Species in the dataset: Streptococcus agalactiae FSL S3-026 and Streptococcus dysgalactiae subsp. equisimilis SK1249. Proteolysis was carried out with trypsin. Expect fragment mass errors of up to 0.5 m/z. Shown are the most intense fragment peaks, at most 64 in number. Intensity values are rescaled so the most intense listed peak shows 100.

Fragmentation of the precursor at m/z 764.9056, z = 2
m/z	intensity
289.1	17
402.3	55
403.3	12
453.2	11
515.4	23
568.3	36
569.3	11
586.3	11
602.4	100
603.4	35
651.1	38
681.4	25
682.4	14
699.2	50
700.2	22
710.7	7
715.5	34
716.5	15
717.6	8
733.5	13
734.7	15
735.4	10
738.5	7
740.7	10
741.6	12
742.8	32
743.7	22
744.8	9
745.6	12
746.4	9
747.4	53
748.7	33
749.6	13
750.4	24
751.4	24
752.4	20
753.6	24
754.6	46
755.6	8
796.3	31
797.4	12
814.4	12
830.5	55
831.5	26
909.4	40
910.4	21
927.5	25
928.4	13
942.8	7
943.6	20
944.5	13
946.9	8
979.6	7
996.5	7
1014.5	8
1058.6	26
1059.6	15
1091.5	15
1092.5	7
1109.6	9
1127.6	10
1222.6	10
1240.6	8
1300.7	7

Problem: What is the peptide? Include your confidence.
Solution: EVGGQDLDISIINR [almost certain, 99%]

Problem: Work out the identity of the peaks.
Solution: 289.1: y2+ | 402.3: y3+ | 403.3: y3+ iso1 | 453.2: b5-H2O+ | 515.4: y4+ | 568.3: b6-H2O+ | 586.3: b6+ | 602.4: y5+ | 603.4: y5+ iso1 | 651.1: y12++ | 681.4: b7-H2O+ | 682.4: b7-H2O+ iso1 | 715.5: y6+ | 716.5: y6+ iso1 | 796.3: b8-H2O+ | 797.4: b8-H2O+ iso1 | 814.4: b8+ | 830.5: y7+ | 831.5: y7+ iso1 | 909.4: b9-H2O+ | 927.5: b9+ | 928.4: b9+ iso1 | 943.6: y8+ | 944.5: y8+ iso1 | 996.5: b10-H2O+ | 1014.5: b10+ | 1058.6: y9+ | 1059.6: y9+ iso1 | 1109.6: b11-H2O+ | 1127.6: b11+ | 1222.6: b12-H2O+ | 1240.6: b12+ | 1300.7: y12+

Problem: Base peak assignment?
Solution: You are looking at y5+ at m/z 602.4, which corresponds to the last 5 residues (SIINR), charge 1+.

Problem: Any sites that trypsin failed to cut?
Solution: Missed sites: 0.